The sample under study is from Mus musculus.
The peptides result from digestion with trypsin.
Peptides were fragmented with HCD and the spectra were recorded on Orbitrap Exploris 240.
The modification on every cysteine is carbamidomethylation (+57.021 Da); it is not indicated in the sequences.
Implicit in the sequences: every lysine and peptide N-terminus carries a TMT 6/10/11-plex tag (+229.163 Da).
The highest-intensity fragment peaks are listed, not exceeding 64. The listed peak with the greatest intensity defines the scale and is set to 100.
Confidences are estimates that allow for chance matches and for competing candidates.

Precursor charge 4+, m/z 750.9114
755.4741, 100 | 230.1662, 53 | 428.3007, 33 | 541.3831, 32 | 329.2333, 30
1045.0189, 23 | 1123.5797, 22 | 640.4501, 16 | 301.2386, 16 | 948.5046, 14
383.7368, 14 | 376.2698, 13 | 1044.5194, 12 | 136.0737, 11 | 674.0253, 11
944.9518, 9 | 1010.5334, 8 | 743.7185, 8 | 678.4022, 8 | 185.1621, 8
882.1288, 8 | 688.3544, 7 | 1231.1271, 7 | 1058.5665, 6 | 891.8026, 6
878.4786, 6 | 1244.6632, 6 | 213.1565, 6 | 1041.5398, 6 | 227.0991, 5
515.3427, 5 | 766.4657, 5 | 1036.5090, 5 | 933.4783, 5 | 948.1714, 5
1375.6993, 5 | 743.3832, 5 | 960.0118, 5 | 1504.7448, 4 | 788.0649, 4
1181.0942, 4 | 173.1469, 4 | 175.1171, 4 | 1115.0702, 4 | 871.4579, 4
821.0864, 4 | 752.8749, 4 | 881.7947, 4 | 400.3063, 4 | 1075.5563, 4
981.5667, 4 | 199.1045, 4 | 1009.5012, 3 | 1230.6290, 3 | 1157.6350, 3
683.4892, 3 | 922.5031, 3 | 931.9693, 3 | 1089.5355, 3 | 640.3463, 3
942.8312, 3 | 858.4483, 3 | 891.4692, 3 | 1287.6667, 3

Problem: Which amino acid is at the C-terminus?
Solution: K, that is, lysine.

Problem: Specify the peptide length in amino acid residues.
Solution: The peptide is 20 residues long.

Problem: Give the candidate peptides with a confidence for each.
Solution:
  VVIVDPETGKEMSVYEAYRK (confidence 0.99)

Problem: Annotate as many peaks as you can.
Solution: 755.4741 is b5 | 230.1662 is whole tag | 428.3007 is b2 | 541.3831 is b3 | 329.2333 is b1 | 1123.5797 is y15^2 | 640.4501 is b4 | 301.2386 is a1 | 383.7368 is y4^2 | 376.2698 is y1 | 136.0737 is immonium Y | 674.0253 is y13^3 | 1010.5334 is y13^2 | 678.4022 is y3-NH3 | 185.1621 is int. VI-CO | 688.3544 is y9^2 | 1231.1271 is y17^2+i | 1058.5665 is y6 | 891.8026 is y19^3+i | 878.4786 is y5-NH3 | 1244.6632 is y8 | 213.1565 is int. VI | 1041.5398 is y6-NH3 | 227.0991 is int. PE | 515.3427 is y2-NH3 | 766.4657 is y4 | 1375.6993 is y9 | 960.0118 is y12^2 | 1504.7448 is y10 | 1181.0942 is y16^2 | 1115.0702 is y15-NH3^2 | 871.4579 is int. PETGKE | 752.8749 is y10^2 | 400.3063 is a2 | 981.5667 is b7 | 199.1045 is int. PE-CO | 1230.6290 is y17^2 | 1157.6350 is y7 | 922.5031 is b13^2 | 640.3463 is y12^3 | 858.4483 is y18^3 | 891.4692 is y19^3

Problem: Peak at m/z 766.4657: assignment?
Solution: At m/z 766.4657: y4, corresponding to the last 4 residues (AYRK), charge 1+.

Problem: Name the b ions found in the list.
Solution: b1, b2, b3, b4, b5, b7 and b13.

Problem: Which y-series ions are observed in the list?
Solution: y1, y4, y6, y7, y8, y9, y10, y12, y13, y15, y16, y17, y18 and y19.